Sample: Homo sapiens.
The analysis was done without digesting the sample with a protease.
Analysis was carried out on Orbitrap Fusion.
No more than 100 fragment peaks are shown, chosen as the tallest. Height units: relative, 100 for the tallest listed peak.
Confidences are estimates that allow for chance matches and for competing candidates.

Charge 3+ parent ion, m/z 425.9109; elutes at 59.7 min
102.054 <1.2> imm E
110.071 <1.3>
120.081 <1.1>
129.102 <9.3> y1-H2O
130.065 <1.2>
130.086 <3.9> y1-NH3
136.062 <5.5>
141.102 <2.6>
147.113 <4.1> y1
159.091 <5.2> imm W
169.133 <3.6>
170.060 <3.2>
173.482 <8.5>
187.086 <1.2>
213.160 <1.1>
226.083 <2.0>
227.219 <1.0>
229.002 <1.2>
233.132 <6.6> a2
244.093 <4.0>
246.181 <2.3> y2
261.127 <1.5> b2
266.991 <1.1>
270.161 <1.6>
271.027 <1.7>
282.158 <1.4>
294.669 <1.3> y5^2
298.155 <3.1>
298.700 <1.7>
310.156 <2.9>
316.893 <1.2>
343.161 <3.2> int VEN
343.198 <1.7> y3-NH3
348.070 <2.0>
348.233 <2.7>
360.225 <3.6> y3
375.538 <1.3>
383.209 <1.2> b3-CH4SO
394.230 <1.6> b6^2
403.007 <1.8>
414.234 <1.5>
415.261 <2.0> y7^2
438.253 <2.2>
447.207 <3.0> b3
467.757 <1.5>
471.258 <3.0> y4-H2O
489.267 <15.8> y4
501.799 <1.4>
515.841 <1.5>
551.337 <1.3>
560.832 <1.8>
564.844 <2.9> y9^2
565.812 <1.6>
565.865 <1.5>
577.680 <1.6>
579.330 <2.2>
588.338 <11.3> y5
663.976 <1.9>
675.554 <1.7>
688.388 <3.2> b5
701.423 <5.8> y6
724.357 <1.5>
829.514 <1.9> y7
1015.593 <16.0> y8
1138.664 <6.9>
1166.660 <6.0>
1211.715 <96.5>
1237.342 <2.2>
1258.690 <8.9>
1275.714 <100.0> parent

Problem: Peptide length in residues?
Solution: Length: 10 residues.

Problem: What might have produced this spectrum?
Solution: M(+15.99)LWKLVENVK
Probability correct: 99%

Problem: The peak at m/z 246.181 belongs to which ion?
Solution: You are looking at y2 at m/z 246.181, which corresponds to the last 2 residues (VK), charge 1+.

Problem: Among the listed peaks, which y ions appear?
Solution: y1, y2, y3, y4, y5, y6, y7, y8 and y9.

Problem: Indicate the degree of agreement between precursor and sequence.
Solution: The error is +4.1 ppm relative to the theoretical m/z of 425.9092.

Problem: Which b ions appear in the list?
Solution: b2, b3, b5 and b6.